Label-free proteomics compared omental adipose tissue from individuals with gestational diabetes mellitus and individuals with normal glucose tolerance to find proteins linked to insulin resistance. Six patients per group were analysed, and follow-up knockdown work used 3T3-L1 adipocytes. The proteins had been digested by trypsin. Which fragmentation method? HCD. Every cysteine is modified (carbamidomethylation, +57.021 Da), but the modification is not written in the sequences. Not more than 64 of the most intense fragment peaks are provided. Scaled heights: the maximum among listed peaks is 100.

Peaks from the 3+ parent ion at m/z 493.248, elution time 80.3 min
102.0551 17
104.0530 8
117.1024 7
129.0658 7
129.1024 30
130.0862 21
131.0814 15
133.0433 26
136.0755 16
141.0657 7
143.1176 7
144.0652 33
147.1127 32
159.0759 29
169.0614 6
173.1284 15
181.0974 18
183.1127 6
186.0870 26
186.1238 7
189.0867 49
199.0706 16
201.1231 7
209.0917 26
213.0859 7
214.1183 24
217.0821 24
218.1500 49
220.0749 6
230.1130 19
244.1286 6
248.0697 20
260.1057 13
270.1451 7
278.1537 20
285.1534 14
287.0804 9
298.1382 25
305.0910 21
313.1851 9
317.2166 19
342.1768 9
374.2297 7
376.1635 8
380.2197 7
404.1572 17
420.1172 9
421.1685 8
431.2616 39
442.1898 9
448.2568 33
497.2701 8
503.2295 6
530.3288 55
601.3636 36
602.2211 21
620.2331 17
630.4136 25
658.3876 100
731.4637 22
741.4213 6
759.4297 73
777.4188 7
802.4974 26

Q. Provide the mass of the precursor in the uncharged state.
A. With 1.00728 as the proton mass, (m/z − 1.00728) × 3 = 1476.722 Da.

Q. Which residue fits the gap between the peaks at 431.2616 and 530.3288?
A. Subtraction gives 99.0672, which matches the residue mass of valine (V) (99.0684).

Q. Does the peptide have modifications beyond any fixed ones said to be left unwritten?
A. No, none.

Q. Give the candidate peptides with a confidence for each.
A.
* DTVCSGVTGAVNVAK | 0.99

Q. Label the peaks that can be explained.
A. 147.1127 -> y_1+ | 218.1500 -> y_2+ | 317.2166 -> y_3+ | 431.2616 -> y_4+ | 530.3288 -> y_5+ | 601.3636 -> y_6+ | 658.3876 -> y_7+ | 759.4297 -> y_8+ | 380.2197 -> y_8++ | 217.0821 -> b_2+ | 620.2331 -> b_6+ | 129.1024 -> y_1-H2O+ | 130.0862 -> y_1-NH3+ | 201.1231 -> y_2-NH3+ | 741.4213 -> y_8-H2O+ | 199.0706 -> b_2-H2O+ | 298.1382 -> b_3-H2O+ | 602.2211 -> b_6-H2O+ | 189.0867 -> a_2+ | 129.0658 -> int GA | 131.0814 -> int TG-CO | 141.0657 -> int TG-H2O | 159.0759 -> int TG | 186.1238 -> int VN-CO | 214.1183 -> int VN | 220.0749 -> int CS-CO | 230.1130 -> int TGA | 244.1286 -> int SGV | 248.0697 -> int CS | 260.1057 -> int VC | 285.1534 -> int AVN | 287.0804 -> int CSG-H2O | 305.0910 -> int CSG | 313.1851 -> int VNV | 342.1768 -> int GAVN | 404.1572 -> int VCSG | 133.0433 -> imm(C(cam))